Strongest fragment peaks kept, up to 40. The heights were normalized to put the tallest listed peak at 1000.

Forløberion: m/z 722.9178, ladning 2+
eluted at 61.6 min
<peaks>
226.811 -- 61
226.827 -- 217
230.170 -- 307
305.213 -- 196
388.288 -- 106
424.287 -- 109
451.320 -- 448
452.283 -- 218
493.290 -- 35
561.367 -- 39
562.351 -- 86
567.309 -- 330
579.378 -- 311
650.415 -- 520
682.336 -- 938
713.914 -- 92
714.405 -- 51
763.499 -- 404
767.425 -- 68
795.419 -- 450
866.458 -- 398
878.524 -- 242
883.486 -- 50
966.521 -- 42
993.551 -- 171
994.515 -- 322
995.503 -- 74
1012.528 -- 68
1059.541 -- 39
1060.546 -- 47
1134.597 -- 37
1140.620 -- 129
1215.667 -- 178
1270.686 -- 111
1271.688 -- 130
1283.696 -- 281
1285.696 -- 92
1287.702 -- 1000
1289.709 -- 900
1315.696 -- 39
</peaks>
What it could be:
#1 [TMTpro]-FDDIAQK[TMTpro] (confident, 99%)
Modifications: a TMTpro tag on the N-terminus and a TMTpro tag on K7; Molecular formula: C53[13C]14H107N11[15N]4O19; Calculated mass: 1443.8219 Da; Precursor error: -0.6 ppm; Intensity explained: 58%; Measured neutral mass: 1443.821 Da
Fragment annotation: tag ion 305.213, a1 424.287, y1 451.320, b1 452.283, y2-H2O 561.367, y2-NH3 562.351, b2 567.309, y2 579.378, y3 650.415, b3 682.336, parent-H2O^2 713.914, parent-NH3^2 714.405, y4 763.499, a4 767.425, b4 795.419, b5 866.458, y5 878.524, a6 966.521, y6 993.551, b6 994.515

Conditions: Protease used: trypsin. Note that the instrument was Orbitrap Fusion Lumos.